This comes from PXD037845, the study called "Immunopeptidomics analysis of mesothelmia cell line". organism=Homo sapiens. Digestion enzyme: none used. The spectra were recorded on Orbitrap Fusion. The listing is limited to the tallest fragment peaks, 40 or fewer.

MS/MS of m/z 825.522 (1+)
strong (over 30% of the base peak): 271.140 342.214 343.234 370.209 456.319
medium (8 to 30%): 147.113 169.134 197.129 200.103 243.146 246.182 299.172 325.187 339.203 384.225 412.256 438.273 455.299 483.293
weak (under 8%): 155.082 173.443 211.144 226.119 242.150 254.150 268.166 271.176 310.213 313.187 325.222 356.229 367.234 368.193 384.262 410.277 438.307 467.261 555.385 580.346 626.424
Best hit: AGAAVLPVK
Match confidence: 0.99
Modified residues: none; Matched intensity: 77%; Bonds covered: 6 of 8; Source protein: Polycomb protein SUZ12 (SUZ12, Q15022); Observed mass: 824.515 Da
Explained peaks:
y1: 147.113
int(PV-CO): 169.134
int(PV): 197.129
b3: 200.103
int(LP): 211.144
int(AAV): 242.150
a4: 243.146
y2: 246.182
b4: 271.140
int(GAAV): 299.172
int(VLP): 310.213
y3-H2O: 325.222
a5: 342.214
y3: 343.234
b5: 370.209
y4-H2O: 438.307
a6: 455.299
y4: 456.319
b6: 483.293
y5: 555.385
b7: 580.346
y6: 626.424